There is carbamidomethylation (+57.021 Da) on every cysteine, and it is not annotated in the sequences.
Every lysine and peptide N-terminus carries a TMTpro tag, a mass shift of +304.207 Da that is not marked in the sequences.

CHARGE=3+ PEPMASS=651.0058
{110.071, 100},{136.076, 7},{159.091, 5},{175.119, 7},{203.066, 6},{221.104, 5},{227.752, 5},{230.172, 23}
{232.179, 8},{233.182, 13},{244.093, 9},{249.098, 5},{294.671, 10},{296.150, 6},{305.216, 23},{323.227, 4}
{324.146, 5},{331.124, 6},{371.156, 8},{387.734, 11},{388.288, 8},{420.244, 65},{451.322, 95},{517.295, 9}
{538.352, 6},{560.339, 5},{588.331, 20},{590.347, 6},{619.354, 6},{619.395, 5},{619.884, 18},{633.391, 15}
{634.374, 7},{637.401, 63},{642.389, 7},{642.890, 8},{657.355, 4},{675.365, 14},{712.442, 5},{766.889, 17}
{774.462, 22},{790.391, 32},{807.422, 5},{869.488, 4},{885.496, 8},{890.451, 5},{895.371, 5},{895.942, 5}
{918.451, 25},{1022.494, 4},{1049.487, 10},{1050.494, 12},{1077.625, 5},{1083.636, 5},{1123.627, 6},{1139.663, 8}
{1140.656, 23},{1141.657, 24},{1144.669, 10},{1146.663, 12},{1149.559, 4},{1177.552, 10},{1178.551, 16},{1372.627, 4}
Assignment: DPASDQMQHWK
Posterior probability: 99%
Modified residues: only the fixed ones
Formula: C73[13C]14H133N19[15N]4O25S
Share of listed intensity explained: 64%
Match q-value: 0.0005
Protein match: Catalase (CAT, P04040)
Protein positions: 6-16
Observed mass: 1949.996 Da
Order not shown by the fragments: none
Assigned peaks: 451.322 = y1, 637.401 = y2, 774.462 = y3, 387.734 = y3++, 420.244 = b1, 517.295 = b2, 588.331 = b3, 675.365 = b4, 790.391 = b5, 918.451 = b6, 1049.487 = b7, 1177.552 = b8, 885.496 = y4-NH3, 657.355 = b4-H2O, 560.339 = a3, 890.451 = a6, 1149.559 = a8, 203.066 = int. SD, 244.093 = int. DQ, 296.150 = int. HW-CO, 324.146 = int. HW, 331.124 = int. SDQ, 371.156 = int. PASD, 110.071 = Imm-H, 159.091 = Imm-W, 305.216 = cleaved tag, 1050.494 = b7 isotope

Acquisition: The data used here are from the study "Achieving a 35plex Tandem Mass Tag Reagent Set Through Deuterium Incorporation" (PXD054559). Sample from Homo sapiens. Sample conditions: material: cells. Digestion protease: trypsin. Note that fragmentation was by HCD.